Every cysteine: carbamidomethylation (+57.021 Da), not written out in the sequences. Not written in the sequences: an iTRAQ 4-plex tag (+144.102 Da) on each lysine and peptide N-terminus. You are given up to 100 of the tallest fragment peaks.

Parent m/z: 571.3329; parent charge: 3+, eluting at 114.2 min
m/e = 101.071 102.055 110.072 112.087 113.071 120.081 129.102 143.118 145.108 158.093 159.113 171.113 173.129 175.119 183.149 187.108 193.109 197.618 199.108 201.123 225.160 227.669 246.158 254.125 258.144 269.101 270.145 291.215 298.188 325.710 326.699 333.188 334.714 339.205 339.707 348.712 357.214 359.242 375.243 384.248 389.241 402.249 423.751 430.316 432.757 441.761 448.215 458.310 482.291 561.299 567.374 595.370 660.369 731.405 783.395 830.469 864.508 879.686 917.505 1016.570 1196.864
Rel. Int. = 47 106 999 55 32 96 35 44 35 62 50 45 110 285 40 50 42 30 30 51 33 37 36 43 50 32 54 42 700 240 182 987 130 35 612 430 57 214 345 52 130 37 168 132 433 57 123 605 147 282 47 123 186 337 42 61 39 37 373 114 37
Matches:
#1 TLVHTVSVAVIDGTR (0.99)
Mods: only the fixed ones | Molecular formula: C72[13C]3H130N21[15N]O23 | Precursor error: +1.1 ppm | Explained intensity: 80% | Cleavages seen: 13 of 14 | Order not fixed by the main ion series: G13-T14
Annotation:
immonium H	110.072
y(3)	333.188
b(4)^2	298.188
b(5)-H2O^2	339.707
b(3)	458.310
b(7)-H2O^2	432.757
b(5)^2	348.712
y(9)	917.505
y(7)	731.405
y(1)	175.119
y(5)	561.299
b(2)	359.242
y(6)	660.369
b(8)-H2O^2	482.291
a(3)	430.316
b(6)-H2O^2	389.241
y(4)	448.215
b(4)	595.370
y(10)	1016.570
internal TV-CO	173.129
y(1)-NH3	158.093
y(8)	830.469
internal VSVA	357.214
b(7)^2	441.761
immonium R-NH3	112.087
internal TV	201.123
internal SVA	258.144
internal VS	187.108
internal VS-CO	159.113
a(4)	567.374
internal VA	171.113
internal VA-CO	143.118
b(7)-H2O	864.508
b(1)	246.158
intact tag	145.108

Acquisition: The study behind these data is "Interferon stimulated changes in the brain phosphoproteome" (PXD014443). Species sampled: Mus musculus. Conditions of this sample: material: primary astrocytes; extract: singly phosphorylated peptides; fraction: 2. Cleavage enzyme: trypsin. Instrument | Q Exactive.